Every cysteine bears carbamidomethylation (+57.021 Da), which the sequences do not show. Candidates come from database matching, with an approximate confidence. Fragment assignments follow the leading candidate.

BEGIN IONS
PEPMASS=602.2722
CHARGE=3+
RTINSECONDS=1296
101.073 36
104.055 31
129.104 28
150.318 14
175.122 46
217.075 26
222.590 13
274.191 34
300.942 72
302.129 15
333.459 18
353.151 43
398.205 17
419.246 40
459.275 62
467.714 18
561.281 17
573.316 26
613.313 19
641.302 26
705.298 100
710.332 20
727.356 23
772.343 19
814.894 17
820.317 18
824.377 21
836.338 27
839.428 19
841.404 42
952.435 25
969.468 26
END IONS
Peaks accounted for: 101.073 -> Imm-Q | 104.055 -> Imm-M | 175.122 -> y1 | 274.191 -> y2 | 353.151 -> b6++ | 459.275 -> y4 | 613.313 -> y6 | 641.302 -> b6-CH4SO | 705.298 -> b6 | 710.332 -> y7-NH3 | 727.356 -> y7 | 772.343 -> b7-CH4SO | 824.377 -> y8-NH3 | 836.338 -> b7 | 841.404 -> y8 | 952.435 -> y9-NH3 | 969.468 -> y9
Best candidate: KGEM[Oxidation]QDMQNNGN[Ammonia-loss]GQVR (0.35) or KGEM[Oxidation]QDMQNN[Ammonia-loss]GNGQVR (0.30) or something else (0.35)
The doubt is over which residue is modified.

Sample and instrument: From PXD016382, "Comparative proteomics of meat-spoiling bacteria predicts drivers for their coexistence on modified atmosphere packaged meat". Sample conditions: material: bacterial cells; medium: meat simulation medium; time: exponential growth phase. Protease used: trypsin. Precursors were fragmented using HCD; instrument: Q Exactive HF-X.